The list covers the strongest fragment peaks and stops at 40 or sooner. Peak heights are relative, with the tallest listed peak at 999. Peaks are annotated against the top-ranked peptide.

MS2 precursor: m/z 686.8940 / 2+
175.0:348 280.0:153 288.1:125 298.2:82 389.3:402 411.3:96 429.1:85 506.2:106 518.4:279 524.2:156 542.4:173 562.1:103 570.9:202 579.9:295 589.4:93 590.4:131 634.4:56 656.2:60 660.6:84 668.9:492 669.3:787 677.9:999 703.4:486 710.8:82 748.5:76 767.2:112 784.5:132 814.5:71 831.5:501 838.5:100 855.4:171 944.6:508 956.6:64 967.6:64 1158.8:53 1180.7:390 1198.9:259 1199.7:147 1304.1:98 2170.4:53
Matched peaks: {"175.0": "y1 +R", "389.3": "y3 +TI", "518.4": "y4 +E", "589.4": "y5 +A", "703.4": "y6 +N", "831.5": "y7 +Q", "944.6": "y8 +L", "1158.8": "y10 +TI", "579.9": "y10²⁺", "429.1": "b4", "542.4": "b5 +L", "784.5": "b7 +QN", "855.4": "b8 +A", "1198.9": "b11 +ETI", "814.5": "y7-NH3", "570.9": "y10-H2O²⁺", "298.2": "b3-H2O", "411.3": "b4-H2O", "838.5": "b8-NH3", "967.6": "b9-NH3", "1180.7": "b11-H2O", "956.6": "a9", "288.1": "y2 or a3", "677.9": "parent-H2O²⁺", "1199.7": "b11 13C"}
Top candidate: ITTILQNAETIR
Est. probability: 99%
Modifications: none; Formula: C59H105N17O20; Theoretical neutral mass: 1371.7722 Da; Precursor mass error: +0.9 ppm; Matched intensity: 71%; Bond coverage: 8 of 11; From protein: 3-dehydroquinate synthase (aroB1, A0A975BLL5); Residues: 278-289; Neutral mass: 1371.773 Da; Order taken from the database: I1-T2, T3-I4, T10-I11

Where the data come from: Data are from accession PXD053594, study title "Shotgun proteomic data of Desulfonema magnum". The origin of the sample is Desulfonema magnum str. Montpellier. Experimental condition: material: cells; medium: 4-hydroxybenzoate; extract: whole-cell lysate, in-solution tryptic digest (shotgun). Enzyme used for proteolysis: trypsin. Analysis was carried out on Bruker Daltonics amaZon series. Fragment m/z values are accurate only to about 0.5.